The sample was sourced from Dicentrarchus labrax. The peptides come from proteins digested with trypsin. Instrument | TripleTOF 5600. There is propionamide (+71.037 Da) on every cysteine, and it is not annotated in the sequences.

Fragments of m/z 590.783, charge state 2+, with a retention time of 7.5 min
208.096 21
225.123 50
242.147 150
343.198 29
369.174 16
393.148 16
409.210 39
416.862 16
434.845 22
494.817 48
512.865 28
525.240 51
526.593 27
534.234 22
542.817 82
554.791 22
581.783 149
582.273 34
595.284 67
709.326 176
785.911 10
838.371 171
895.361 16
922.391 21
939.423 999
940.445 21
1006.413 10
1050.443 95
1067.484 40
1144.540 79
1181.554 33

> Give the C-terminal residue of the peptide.
Residue: arginine (R).

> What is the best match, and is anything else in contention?
LQTENGEFSR
Estimated probability: 0.99

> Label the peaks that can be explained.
{"939.423": "y8", "709.326": "y6", "838.371": "y7", "242.147": "b2", "581.783": "parent-H2O(2+)", "1050.443": "y9-NH3", "595.284": "y5", "525.240": "y9-H2O(2+)", "225.123": "b2-NH3", "1067.484": "y9", "582.273": "parent-NH3(2+)", "343.198": "b3", "534.234": "y9(2+)", "922.391": "y8-NH3"}

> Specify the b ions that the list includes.
b2 and b3.